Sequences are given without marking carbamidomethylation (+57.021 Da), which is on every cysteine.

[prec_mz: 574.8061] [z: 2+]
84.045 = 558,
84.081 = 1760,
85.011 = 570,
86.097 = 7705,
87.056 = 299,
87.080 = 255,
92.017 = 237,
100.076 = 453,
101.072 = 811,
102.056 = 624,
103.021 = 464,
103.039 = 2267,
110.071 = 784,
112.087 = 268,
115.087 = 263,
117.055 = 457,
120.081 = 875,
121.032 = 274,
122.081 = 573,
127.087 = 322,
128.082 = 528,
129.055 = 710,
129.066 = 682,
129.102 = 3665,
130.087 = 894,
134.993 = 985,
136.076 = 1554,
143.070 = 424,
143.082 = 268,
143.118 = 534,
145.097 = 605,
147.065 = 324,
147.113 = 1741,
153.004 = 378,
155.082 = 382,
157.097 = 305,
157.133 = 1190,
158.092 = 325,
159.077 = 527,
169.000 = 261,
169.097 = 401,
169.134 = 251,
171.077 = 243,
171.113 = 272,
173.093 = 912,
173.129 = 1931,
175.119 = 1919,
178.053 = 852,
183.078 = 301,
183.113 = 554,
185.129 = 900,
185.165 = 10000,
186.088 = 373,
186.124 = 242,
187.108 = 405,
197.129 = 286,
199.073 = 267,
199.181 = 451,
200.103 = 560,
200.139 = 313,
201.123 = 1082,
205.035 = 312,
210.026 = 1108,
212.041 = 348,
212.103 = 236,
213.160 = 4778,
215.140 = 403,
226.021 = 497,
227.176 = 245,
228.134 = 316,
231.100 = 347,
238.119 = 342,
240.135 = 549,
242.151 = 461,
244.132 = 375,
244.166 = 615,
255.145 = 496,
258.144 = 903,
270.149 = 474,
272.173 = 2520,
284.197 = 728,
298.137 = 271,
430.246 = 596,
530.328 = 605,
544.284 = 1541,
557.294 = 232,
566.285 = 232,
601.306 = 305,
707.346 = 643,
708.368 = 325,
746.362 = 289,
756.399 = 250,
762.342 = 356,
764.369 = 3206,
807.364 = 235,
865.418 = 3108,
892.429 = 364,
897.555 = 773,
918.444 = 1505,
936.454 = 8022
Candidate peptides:
1) VIATGYNGTPR - 99%
Mods: none
Molecular formula: C50H81N15O16
Calculated mass: 1147.5986 Da
Error: -0.8 ppm
Backbone bonds with an ion: 8 of 10
Protein match: Deoxycytidylate deaminase (DCD1, P06773)
Position in protein: 195-205
Protein's organism: Saccharomyces cerevisiae
Precursor neutral mass: 1147.598 Da
Residues whose order the peaks leave open: V1-I2, G8-T9
Peak identities:
m/z 86.097: immonium L/I
m/z 87.056: immonium N
m/z 112.087: immonium R-NH3
m/z 136.076: immonium Y
m/z 145.097: AT-CO internal
m/z 155.082: AT-H2O internal
m/z 157.133: IA-CO internal
m/z 158.092: y1-NH3
m/z 159.077: TG internal
m/z 173.093: AT internal
m/z 175.119: y1
m/z 185.129: IA internal
m/z 185.165: a2
m/z 213.160: b2
m/z 255.145: y2-NH3
m/z 272.173: y2
m/z 284.197: b3
m/z 430.246: y4
m/z 544.284: y5
m/z 707.346: y6
m/z 746.362: y7-H2O
m/z 764.369: y7
m/z 865.418: y8
m/z 918.444: y9-H2O
m/z 936.454: y9

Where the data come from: Species listed for the study: Chlamydomonas reinhardtii and Saccharomyces cerevisiae. Experimental condition: material: cell lysate; medium: full medium with 2% glucose; extract: GFP-Trap co-immunoprecipitation, on-bead tryptic digest. The proteins underwent trypsin digestion. Measurements were performed with Q Exactive HF as the instrument. The software merged each recognised isotope cluster into one peak at charge 1.